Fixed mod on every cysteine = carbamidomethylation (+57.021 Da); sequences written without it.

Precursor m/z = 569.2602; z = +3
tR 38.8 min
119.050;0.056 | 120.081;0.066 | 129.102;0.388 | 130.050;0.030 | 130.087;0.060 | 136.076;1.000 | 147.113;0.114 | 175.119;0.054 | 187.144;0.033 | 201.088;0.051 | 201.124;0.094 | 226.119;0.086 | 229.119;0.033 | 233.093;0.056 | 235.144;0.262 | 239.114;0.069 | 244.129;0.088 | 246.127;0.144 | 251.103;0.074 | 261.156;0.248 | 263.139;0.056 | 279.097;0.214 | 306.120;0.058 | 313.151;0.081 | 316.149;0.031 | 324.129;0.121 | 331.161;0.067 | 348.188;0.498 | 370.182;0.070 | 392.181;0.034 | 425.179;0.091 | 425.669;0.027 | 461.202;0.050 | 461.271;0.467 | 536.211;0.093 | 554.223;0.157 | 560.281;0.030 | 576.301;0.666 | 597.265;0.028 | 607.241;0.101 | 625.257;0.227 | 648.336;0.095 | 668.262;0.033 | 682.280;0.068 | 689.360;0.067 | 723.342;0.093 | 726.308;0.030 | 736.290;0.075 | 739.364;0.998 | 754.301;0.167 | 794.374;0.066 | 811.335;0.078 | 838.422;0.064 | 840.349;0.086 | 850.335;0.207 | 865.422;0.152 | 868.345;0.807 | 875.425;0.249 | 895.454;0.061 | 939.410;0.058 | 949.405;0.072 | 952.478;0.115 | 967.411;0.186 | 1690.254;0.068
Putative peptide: GEHTEAEGGVYDISNK, probability 98%
Mods: none
Molecular formula: C71H108N20O29
Explained intensity: 84%
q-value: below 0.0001
Protein match: Arginine kinase 1 (Argk1, P48610)
Protein's organism: Drosophila melanogaster
Residues the ladder does not order: G1-H3
Assigned peaks: Imm-Y (136.076), y6 (739.364), b9 (868.345), y5 (576.301), y3 (348.188), y4 (461.271), y1-H2O (129.102), internal-VY-CO (235.144), y2 (261.156), b6 (625.257), internal-YD (279.097), b9-H2O (850.335), b10 (967.411), b7 (754.301), b5 (554.223), b3 (324.129), y9 (952.478), y1 (147.113), b6-H2O (607.241), internal-IS (201.124), b5-H2O (536.211), b4 (425.179), y2-NH3 (244.129), a9 (840.349), b8 (811.335), b7-H2O (736.290), internal-YD-CO (251.103), b10-H2O (949.405), y6^2 (370.182), internal-HT (239.114), y3-NH3 (331.161), y7 (838.422), y8 (895.454), y1-NH3 (130.087), b3-H2O (306.120), internal-VY (263.139), internal-EA (201.088), internal-YDI (392.181), internal-DI (229.119), internal-DIS (316.149), a7 (726.308), a6 (597.265), b9-H2O^2 (425.669)

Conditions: Species of origin: Drosophila melanogaster. Conditions of this sample: material: flight muscle. Enzyme used for proteolysis: trypsin. Spectra were recorded on Q Exactive HF using HCD fragmentation.